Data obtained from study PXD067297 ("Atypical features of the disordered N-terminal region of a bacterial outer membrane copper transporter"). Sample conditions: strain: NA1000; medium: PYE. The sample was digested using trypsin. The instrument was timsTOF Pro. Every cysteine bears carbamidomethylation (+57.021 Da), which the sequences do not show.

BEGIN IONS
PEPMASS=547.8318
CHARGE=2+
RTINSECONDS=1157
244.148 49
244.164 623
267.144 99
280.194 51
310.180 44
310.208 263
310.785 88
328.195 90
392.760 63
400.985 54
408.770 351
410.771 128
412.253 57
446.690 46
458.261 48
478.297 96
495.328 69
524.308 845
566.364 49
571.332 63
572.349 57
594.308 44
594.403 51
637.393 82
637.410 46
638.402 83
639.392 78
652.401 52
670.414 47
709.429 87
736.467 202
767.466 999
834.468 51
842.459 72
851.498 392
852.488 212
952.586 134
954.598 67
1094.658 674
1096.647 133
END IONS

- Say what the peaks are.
  y2+ +PK at 244.164; y4+ +VD at 458.261; y6+ +VI at 670.414; y7+ +P at 767.466; y9+ +GK at 952.586; b4+ at 328.195; b7+ +PVI at 637.410; b8+ +V at 736.467; b9+ +D at 851.498; y6-H2O+ at 652.401; b9-NH3+ at 834.468; precursor+ at 1094.658; internal-PVIVD at 524.308

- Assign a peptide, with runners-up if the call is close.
  AAGKPVIVDPK (confidence 0.99)

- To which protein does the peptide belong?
  Bifunctional protein HldE (hldE, Q9A2C5), residues 175 to 185.

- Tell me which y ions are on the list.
  y2, y4, y6, y7 and y9.